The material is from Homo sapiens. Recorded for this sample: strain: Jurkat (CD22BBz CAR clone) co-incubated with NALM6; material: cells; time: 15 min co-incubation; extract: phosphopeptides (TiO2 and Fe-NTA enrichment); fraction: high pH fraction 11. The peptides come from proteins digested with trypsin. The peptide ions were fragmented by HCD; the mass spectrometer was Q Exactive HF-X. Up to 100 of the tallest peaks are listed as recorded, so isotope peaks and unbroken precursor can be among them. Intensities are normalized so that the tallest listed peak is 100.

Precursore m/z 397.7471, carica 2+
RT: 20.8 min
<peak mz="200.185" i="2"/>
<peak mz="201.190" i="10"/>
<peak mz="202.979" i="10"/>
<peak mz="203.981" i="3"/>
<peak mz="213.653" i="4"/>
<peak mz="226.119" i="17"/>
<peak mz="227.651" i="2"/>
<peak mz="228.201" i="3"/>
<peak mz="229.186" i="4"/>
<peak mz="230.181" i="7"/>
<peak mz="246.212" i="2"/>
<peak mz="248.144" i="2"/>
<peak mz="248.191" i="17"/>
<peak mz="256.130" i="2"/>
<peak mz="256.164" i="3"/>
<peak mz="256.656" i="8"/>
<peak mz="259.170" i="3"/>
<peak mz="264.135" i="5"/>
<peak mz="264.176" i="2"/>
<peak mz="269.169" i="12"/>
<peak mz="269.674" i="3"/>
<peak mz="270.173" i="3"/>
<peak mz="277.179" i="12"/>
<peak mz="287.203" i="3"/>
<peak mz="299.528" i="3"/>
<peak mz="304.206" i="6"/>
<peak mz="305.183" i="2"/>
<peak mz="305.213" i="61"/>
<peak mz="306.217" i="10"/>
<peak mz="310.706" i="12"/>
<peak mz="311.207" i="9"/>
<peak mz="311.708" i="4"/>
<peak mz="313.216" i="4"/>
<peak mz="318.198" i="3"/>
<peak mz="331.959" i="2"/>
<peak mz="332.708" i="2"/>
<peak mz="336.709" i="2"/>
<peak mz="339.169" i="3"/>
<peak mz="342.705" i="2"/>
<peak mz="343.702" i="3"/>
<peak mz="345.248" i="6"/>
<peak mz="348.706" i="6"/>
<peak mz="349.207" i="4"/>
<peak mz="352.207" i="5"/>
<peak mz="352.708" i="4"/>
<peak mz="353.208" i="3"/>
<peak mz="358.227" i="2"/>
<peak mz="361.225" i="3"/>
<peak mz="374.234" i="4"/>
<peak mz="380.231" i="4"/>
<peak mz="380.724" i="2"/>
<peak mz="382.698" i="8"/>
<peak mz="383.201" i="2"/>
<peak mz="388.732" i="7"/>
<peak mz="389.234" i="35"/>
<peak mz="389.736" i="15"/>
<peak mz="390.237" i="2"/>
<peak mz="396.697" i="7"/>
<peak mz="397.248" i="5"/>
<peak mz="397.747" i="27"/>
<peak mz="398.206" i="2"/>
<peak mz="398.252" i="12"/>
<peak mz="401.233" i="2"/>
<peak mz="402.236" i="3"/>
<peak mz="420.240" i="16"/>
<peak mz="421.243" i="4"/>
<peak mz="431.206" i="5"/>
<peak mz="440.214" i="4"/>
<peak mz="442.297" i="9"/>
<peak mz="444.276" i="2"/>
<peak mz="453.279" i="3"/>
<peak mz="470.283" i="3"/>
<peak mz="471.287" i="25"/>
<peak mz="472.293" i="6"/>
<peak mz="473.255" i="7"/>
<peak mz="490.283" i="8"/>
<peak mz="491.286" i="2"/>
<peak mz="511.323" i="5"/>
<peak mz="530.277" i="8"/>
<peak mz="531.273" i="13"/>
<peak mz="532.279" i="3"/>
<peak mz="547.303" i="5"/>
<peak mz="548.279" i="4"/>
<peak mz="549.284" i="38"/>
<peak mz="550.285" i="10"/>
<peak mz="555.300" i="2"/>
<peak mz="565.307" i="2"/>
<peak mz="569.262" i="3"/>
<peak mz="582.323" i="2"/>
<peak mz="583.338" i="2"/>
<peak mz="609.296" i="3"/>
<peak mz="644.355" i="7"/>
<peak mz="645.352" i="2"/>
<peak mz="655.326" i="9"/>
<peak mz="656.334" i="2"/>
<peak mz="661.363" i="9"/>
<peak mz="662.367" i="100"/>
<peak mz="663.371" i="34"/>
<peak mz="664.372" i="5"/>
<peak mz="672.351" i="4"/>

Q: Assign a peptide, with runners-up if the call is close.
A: K(+4.03)LEDGPK(+4.03)
Confidence in the match: very high, 99%

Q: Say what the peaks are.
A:
662.367  y(6)
305.213  y(3)
549.284  y(5)
389.234  parent-17(2+)
663.371  y(6) isotope
397.747  parent(2+)
248.191  y(2)
420.240  y(4)
389.736  parent-17(2+) isotope
531.273  y(5)-18
398.252  parent(2+) isotope
550.285  y(5) isotope
306.217  y(3) isotope
490.283  b(4)
530.277  b(5)-17
644.355  b(6)
473.255  b(4)-17
230.181  y(2)-18
547.303  b(5)
664.372  y(6) 2nd isotope
229.186  b(2)-17
421.243  y(4) isotope
532.279  y(5)-18 isotope
228.201  b(2)-18
287.203  y(3)-18
645.352  b(6) isotope
246.212  b(2)
358.227  b(3)-17
491.286  b(4) isotope
390.237  parent-17(2+) 2nd isotope

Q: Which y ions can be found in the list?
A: y2, y3, y4, y5 and y6.

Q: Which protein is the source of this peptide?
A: Elongation factor 1-alpha 1 (EEF1A1, P68104), residues 386 to 392; number of other genes with the same peptide: 1.